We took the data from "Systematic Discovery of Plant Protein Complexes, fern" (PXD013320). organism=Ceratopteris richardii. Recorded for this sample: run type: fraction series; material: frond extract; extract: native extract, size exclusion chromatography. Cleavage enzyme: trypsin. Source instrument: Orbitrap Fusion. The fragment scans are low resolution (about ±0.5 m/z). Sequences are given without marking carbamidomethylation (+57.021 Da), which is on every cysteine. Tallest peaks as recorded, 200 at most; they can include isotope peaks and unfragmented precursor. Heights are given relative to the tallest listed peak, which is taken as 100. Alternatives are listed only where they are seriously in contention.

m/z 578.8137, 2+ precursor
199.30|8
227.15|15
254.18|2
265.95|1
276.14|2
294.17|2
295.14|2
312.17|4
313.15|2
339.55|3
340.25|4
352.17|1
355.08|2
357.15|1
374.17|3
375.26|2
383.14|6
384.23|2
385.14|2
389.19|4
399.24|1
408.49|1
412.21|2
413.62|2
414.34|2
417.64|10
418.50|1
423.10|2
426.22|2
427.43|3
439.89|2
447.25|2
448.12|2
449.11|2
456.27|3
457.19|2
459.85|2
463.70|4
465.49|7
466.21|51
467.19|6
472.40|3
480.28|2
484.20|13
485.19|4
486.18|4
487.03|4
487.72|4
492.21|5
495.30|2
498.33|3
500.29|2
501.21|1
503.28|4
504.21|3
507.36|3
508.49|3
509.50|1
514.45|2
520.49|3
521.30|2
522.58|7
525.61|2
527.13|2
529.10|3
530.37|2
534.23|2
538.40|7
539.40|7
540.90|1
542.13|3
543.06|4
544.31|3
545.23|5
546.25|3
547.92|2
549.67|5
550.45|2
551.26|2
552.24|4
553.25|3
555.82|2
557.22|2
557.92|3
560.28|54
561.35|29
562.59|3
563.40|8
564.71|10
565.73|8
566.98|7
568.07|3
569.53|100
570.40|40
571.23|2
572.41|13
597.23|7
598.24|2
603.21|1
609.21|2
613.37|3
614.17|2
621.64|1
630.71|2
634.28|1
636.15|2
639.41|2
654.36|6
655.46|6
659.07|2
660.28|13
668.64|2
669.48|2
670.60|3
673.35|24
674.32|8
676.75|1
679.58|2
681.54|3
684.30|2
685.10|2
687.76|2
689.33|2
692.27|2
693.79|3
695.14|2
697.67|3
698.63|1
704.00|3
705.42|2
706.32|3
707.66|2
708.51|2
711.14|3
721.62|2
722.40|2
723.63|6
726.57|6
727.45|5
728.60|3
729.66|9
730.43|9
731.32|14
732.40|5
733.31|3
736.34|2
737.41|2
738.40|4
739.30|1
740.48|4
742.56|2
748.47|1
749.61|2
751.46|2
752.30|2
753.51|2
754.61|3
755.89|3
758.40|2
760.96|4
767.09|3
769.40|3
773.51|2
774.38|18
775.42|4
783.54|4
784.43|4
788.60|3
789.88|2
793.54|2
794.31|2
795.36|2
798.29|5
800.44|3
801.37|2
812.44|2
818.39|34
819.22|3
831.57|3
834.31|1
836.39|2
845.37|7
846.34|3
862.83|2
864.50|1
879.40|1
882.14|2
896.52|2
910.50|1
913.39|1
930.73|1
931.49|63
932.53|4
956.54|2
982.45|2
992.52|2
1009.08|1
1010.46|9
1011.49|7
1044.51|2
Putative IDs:
#1 (pyro)-QTVATIGENIK (secure, 99%)
Mods: cyclisation to pyroglutamate on the N-terminus
Formula: C50H85N13O18
Calculated monoisotopic mass: 1155.6136 Da
Mass error: -0.6 ppm
Source protein: Elongation factor Ts, mitochondrial (EFTS, A0A8T2V4G2)
Annotated peaks:
m/z 294.17: b3-H2O+
m/z 295.14: b3-NH3+
m/z 312.17: b3+
m/z 374.17: y3+
m/z 383.14: b4+
m/z 384.23: b4+ 13C
m/z 466.21: b5-H2O+
m/z 484.20: b5+
m/z 503.28: y4+
m/z 560.28: y5+
m/z 569.53: prec-H2O++
m/z 597.23: b6+
m/z 598.24: b6+ 13C
m/z 654.36: b7+
m/z 673.35: y6+
m/z 674.32: y6+ 13C
m/z 774.38: y7+
m/z 775.42: y7+ 13C
m/z 1010.46: b10+
m/z 1011.49: b10+ 13C